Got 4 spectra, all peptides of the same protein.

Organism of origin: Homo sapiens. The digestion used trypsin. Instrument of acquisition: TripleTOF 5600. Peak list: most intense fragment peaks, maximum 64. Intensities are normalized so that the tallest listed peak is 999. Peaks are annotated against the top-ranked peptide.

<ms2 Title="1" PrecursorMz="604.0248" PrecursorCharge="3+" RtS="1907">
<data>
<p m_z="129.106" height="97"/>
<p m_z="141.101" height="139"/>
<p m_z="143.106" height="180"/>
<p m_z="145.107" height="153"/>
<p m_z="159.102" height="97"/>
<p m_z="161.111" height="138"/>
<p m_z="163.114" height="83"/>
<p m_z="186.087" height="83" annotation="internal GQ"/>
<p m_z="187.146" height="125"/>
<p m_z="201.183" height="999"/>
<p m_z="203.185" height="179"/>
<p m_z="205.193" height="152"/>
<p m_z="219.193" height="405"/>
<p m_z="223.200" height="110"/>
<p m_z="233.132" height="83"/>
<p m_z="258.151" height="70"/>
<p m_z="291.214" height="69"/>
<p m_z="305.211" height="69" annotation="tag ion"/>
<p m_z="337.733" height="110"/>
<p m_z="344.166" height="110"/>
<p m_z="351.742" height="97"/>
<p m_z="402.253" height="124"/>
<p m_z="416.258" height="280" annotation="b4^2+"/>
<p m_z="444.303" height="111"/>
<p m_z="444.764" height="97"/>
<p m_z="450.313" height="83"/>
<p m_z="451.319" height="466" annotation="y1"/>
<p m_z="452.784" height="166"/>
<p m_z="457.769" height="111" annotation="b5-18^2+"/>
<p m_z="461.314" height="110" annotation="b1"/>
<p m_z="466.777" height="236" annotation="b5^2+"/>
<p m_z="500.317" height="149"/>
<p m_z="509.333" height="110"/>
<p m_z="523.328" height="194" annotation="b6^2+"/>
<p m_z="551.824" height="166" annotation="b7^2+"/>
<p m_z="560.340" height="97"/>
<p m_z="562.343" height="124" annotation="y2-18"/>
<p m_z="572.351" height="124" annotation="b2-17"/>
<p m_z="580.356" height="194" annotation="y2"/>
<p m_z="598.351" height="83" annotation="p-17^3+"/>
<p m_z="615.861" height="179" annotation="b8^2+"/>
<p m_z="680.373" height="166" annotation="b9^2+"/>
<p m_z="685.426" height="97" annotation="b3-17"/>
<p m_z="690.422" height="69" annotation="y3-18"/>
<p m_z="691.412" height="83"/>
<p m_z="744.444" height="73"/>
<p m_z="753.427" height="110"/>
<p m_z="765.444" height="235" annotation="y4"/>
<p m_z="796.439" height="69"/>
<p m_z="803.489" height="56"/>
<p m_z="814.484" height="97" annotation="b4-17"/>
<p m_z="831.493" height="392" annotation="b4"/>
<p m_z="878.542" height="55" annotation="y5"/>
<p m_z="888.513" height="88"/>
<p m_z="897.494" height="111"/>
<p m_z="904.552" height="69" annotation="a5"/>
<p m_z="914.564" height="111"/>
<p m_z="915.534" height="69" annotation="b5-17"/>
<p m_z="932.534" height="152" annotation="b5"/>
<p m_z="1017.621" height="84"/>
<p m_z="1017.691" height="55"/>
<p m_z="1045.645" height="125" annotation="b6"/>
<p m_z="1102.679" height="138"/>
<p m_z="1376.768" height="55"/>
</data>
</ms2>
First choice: [+304.2054]-RQLETLGQEK[+304.2054]
Estimated confidence: 99%

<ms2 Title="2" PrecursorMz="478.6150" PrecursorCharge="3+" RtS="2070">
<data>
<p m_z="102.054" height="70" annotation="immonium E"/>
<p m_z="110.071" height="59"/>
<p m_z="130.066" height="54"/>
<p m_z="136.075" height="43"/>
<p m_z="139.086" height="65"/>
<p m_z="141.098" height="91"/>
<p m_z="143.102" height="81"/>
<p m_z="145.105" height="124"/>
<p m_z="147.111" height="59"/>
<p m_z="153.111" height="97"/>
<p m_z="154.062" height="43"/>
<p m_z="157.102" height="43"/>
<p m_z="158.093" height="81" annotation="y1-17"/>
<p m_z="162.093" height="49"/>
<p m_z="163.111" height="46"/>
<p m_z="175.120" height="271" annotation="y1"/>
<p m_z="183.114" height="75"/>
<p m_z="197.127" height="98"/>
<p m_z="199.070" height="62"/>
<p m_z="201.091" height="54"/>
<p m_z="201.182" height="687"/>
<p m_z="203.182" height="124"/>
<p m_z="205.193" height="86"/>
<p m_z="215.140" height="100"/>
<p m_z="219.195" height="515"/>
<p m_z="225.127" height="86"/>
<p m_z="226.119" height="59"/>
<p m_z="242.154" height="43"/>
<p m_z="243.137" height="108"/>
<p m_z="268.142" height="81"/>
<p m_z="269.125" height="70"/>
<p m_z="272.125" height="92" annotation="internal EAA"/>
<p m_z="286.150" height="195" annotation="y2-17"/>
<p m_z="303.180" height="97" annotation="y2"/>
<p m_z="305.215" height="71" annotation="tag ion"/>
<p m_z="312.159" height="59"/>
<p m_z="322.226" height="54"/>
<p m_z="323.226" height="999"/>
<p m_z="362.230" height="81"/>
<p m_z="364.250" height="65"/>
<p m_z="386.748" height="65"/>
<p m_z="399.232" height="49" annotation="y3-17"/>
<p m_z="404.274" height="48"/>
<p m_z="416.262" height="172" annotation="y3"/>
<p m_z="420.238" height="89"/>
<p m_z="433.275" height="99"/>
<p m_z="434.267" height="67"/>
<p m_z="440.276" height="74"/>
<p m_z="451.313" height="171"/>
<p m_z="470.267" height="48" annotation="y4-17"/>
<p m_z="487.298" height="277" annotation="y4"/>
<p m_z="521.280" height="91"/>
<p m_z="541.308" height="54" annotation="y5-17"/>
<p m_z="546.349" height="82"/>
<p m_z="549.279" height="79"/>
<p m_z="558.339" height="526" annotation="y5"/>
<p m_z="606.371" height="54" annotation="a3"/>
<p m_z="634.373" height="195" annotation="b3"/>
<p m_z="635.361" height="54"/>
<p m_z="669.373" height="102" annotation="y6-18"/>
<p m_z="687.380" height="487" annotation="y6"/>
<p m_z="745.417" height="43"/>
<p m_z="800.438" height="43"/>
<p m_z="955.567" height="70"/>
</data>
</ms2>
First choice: [+304.2054]-LSELEAALQR
Estimated confidence: 99%

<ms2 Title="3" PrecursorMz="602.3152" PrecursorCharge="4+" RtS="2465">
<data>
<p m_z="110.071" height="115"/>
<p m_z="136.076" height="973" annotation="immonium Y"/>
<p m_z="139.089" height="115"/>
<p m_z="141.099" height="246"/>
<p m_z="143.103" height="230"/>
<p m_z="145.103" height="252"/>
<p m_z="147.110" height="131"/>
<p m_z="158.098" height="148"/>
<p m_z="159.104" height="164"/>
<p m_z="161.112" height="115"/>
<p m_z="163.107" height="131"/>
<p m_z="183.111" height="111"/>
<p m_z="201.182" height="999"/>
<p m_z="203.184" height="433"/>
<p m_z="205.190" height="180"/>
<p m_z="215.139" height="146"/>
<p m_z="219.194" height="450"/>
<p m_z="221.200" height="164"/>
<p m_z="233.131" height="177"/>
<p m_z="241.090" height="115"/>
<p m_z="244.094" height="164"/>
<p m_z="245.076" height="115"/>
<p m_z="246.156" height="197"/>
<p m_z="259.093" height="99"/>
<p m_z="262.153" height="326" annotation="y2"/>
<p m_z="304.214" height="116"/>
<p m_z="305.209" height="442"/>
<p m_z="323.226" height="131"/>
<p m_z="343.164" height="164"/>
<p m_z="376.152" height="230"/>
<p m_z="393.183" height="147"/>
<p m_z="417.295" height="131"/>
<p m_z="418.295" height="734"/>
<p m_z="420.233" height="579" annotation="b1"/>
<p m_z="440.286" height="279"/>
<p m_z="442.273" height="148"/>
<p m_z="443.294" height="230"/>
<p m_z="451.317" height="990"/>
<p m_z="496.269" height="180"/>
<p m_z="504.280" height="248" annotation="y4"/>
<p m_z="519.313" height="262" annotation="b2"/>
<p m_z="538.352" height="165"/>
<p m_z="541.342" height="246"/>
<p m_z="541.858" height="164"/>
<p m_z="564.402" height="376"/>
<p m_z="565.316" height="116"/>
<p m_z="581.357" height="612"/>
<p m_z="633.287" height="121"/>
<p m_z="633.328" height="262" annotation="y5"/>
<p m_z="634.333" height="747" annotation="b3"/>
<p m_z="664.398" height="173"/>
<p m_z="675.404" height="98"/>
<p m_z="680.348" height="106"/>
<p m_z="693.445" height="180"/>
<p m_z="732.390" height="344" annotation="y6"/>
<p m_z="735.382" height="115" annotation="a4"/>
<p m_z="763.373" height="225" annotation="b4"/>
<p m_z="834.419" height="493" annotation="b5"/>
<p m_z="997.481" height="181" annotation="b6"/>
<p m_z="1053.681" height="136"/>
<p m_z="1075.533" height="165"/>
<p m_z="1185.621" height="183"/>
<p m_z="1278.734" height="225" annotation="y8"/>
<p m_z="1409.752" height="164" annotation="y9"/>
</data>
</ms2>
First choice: [+304.2054]-DVDEAYMNK[+304.2054]VELESR
Estimated confidence: 99%

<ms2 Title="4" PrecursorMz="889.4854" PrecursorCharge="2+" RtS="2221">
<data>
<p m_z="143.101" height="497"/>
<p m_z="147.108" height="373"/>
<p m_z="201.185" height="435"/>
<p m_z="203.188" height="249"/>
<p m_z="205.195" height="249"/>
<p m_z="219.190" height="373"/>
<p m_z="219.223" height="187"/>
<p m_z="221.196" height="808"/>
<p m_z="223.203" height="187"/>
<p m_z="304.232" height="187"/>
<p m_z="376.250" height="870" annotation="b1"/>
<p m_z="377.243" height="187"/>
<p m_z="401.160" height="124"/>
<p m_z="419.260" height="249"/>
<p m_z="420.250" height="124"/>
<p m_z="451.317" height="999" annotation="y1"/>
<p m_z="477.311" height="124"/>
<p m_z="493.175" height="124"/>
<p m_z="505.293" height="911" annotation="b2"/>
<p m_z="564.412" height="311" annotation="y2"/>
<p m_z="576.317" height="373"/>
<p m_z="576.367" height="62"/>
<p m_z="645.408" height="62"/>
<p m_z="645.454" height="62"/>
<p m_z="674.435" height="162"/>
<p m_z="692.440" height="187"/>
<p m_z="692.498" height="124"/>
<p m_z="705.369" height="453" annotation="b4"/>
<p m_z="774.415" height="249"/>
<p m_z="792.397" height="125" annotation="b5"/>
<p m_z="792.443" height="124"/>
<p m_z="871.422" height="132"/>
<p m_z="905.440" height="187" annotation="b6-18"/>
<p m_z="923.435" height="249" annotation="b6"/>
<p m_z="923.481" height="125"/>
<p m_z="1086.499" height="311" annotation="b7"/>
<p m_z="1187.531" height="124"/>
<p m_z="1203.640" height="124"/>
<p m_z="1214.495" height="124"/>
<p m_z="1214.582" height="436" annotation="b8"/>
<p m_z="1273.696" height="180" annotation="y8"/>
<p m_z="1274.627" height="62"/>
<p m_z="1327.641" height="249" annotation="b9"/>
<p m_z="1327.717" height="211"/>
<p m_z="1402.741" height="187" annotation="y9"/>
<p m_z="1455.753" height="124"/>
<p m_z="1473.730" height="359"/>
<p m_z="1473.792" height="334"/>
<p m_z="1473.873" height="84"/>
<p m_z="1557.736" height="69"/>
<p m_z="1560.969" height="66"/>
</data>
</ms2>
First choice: [+304.2054]-AEAESMYQIK[+304.2054]
Estimated confidence: 99%

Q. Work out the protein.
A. Keratin, type II cytoskeletal 8 (KRT8, P05787).

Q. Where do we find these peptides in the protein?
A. RQLETLGQEK (149-158), DVDEAYMNKVELESR (199-213), AEAESMYQIK (276-285), LSELEAALQR (353-362).

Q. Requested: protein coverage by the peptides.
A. 45 out of 483 residues (9%).